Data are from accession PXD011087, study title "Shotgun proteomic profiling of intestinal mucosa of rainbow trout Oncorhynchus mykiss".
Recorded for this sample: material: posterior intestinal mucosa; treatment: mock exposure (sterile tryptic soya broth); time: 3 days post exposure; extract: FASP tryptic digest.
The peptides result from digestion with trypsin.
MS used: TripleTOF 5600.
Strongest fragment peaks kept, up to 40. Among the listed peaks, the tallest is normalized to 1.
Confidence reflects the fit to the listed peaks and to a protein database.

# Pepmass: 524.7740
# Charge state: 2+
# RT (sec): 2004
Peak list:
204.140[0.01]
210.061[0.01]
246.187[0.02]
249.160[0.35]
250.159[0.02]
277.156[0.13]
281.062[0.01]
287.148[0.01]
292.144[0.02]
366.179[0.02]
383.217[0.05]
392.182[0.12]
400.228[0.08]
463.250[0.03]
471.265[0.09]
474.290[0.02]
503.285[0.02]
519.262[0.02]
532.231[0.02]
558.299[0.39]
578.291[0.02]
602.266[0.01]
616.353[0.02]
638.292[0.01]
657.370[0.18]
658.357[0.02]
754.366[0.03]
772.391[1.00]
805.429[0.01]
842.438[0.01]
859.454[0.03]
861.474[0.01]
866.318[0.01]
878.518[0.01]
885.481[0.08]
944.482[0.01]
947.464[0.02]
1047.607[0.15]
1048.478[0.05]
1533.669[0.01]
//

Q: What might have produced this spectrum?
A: YIDVSAPQR
Confidence: firm

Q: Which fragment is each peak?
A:
249.160  a(2)+
277.156  b(2)+
392.182  b(3)+
400.228  y(3)+
471.265  y(4)+
558.299  y(5)+
578.291  b(5)+
657.370  y(6)+
772.391  y(7)+
885.481  y(8)+

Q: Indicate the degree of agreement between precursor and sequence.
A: A theoretical m/z of 524.7747 puts the error at -1.4 ppm.

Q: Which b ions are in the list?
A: b2, b3 and b5.

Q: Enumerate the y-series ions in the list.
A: y3, y4, y5, y6, y7 and y8.